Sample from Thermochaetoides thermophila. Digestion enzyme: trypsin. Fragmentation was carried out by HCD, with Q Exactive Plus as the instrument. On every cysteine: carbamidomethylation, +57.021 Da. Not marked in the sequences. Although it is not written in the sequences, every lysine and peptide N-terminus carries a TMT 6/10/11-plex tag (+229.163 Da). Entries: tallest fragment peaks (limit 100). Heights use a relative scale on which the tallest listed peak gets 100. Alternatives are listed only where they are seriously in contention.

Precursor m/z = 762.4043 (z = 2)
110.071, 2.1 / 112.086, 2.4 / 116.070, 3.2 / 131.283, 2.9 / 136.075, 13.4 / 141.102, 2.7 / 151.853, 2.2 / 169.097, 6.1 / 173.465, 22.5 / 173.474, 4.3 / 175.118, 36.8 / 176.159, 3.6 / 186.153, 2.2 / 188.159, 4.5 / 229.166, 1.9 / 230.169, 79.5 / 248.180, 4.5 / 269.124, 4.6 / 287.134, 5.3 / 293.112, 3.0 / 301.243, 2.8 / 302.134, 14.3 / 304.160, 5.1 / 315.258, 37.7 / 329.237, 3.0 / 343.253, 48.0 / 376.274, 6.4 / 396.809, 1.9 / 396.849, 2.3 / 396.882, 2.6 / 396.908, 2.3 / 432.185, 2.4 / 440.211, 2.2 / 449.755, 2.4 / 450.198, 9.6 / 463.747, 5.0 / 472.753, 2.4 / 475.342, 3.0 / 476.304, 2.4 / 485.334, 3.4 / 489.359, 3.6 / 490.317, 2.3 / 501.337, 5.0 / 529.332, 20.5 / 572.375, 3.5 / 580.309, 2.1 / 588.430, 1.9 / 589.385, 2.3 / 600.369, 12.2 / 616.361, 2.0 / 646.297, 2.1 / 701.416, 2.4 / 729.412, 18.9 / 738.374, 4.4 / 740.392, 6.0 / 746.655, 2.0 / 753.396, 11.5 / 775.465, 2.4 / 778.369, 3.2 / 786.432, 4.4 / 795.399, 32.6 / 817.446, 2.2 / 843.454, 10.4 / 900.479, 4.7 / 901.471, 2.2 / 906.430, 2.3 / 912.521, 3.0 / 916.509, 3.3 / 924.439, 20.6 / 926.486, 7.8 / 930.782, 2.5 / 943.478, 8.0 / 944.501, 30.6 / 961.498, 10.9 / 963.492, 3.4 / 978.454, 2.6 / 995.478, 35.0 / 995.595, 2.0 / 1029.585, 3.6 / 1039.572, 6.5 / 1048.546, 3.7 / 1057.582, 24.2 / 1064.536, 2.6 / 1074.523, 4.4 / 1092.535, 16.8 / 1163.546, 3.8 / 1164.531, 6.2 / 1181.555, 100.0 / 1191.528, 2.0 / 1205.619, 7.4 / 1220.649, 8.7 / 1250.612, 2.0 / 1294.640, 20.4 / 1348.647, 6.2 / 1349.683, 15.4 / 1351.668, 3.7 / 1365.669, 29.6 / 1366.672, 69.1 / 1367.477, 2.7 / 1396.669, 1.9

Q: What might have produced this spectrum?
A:
1. IWAEGGTLYER, 99%

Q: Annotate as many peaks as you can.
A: [(112.086, "Imm-R-NH3"), (136.075, "Imm-Y"), (175.118, "y1"), (230.169, "tag ion"), (287.134, "y2-NH3"), (293.112, "int YE"), (304.160, "y2"), (315.258, "a1"), (343.253, "b1"), (450.198, "y3-NH3"), (501.337, "a2"), (529.332, "b2"), (572.375, "a3"), (580.309, "y4"), (600.369, "b3"), (701.416, "a4"), (729.412, "b4"), (738.374, "y6"), (753.396, "precursor-H2O 2+"), (778.369, "y7-NH3"), (786.432, "b5"), (795.399, "y7"), (843.454, "b6"), (906.430, "y8-H2O"), (916.509, "a7"), (924.439, "y8"), (926.486, "b7-H2O"), (944.501, "b7"), (978.454, "y9-NH3"), (995.478, "y9"), (1029.585, "a8"), (1039.572, "b8-H2O"), (1057.582, "b8"), (1163.546, "y10-H2O"), (1164.531, "y10-NH3"), (1181.555, "y10"), (1220.649, "b9"), (1349.683, "b10")]

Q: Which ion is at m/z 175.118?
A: m/z 175.118 is labelled y1, which refers to the last residue (R), charge 1+.

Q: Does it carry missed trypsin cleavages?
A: Missed cleavages: none.